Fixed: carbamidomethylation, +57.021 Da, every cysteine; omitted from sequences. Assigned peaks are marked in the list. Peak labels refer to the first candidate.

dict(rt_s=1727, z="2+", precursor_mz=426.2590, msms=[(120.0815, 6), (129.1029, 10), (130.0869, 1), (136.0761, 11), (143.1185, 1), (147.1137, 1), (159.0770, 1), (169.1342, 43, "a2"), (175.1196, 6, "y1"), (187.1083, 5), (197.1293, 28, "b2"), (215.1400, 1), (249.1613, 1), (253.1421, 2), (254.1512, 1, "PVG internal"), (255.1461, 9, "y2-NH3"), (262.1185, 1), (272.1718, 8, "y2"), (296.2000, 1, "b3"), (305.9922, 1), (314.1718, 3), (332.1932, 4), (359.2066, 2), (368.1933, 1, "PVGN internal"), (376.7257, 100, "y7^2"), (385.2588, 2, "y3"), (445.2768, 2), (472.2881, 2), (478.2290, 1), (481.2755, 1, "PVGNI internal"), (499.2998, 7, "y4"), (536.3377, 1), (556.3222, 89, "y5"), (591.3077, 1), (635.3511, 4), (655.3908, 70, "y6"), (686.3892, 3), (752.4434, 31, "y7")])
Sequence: VPVGNIPR
Estimated confidence: secure, 99%
Elemental formula: C38H66N12O10; Theoretical neutral mass: 850.5025 Da; Intensity explained: 86%; Bond coverage: 7 of 7; Protein: DNA replication licensing factor MCM7 (MCM7, P33993); Protein positions: 244-251; Protein's organism: Homo sapiens; Order taken from the database: none

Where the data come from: Material from Homo sapiens was analysed. Fragmentation method: HCD.